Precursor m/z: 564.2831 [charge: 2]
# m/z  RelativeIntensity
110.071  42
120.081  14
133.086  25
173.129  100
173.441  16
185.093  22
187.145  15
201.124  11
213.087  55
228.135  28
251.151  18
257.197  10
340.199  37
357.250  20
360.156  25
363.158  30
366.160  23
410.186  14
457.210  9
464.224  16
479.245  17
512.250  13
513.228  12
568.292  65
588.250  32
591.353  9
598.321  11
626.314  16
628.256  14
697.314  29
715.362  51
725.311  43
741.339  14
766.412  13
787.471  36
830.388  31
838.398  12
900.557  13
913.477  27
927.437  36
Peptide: SIPDFPMHLA [99%]
Formula: C52H78N12O14S | Calculated mass: 1126.5481 Da | Error: +3.1 ppm | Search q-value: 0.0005 | Source protein: Peroxisome proliferator-activated receptor gamma coactivator-related protein 1 (PPRC1, Q5VV67) | Location: 270-279 | Species: Homo sapiens | Observed mass: 1126.552 Da | Order not fixed by the main ion series: S1-I2, P6-M7, H8-A10
Matched peaks: immonium H 110.071, immonium F 120.081, a2 173.129, b2 201.124, y3 340.199, int PDF 360.156, int PMH 366.160, int PDFP 457.210, y8^2 464.224, int PMHL 479.245, int FPMH 513.228, y5 568.292, int PDFPM 588.250, y6 715.362, int PDFPMH 725.311, y7 830.388, y8 927.437

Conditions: The analysed material came from Homo sapiens. Was there a digestion step? No, the peptides were measured without protease treatment. The instrument in this experiment was Orbitrap Fusion.